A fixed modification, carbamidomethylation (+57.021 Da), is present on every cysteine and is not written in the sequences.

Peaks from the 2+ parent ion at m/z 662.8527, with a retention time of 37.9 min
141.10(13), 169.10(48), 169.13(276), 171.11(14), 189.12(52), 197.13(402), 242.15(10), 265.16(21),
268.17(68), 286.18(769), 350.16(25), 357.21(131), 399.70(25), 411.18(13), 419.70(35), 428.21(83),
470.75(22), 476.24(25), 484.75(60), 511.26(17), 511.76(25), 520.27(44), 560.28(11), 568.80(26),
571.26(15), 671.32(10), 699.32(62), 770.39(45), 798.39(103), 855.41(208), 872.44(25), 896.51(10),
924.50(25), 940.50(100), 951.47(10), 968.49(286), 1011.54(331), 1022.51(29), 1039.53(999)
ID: DRANNQVGLAPVA
Chance of being right: 0.99
Elemental formula: C55H93N19O19
Calculated monoisotopic mass: 1323.6895 Da
Error: +1.0 ppm
Intensity explained: 97%
Cleavages seen: 7 of 12
Annotated peaks: 1039.53 = b10; 286.18 = y3; 197.13 = internal PV; 1011.54 = a10; 968.49 = b9; 169.13 = internal PV-CO; 855.41 = b8; 357.21 = y4; 798.39 = b7; 940.50 = a9; 428.21 = b8^2+; 268.17 = y3-H2O; 699.32 = b6; 484.75 = b9^2+; 189.12 = y2; 169.10 = internal AP; 770.39 = a7; 520.27 = b10^2+; 419.70 = b8-NH3^2+; 1022.51 = b10-NH3; 568.80 = b11^2+; 476.24 = b9-NH3^2+; 399.70 = b7^2+; 511.76 = b10-NH3^2+; 350.16 = b6^2+; 511.26 = b10-H2O^2+; 571.26 = b5; 171.11 = y2-H2O; 141.10 = internal AP-CO; 560.28 = b11-NH3^2+; 242.15 = internal GLA; 951.47 = b9-NH3; 671.32 = a6

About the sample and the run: This sample is of Homo sapiens origin. The sample was digested using chymotrypsin. Which fragmentation method? HCD.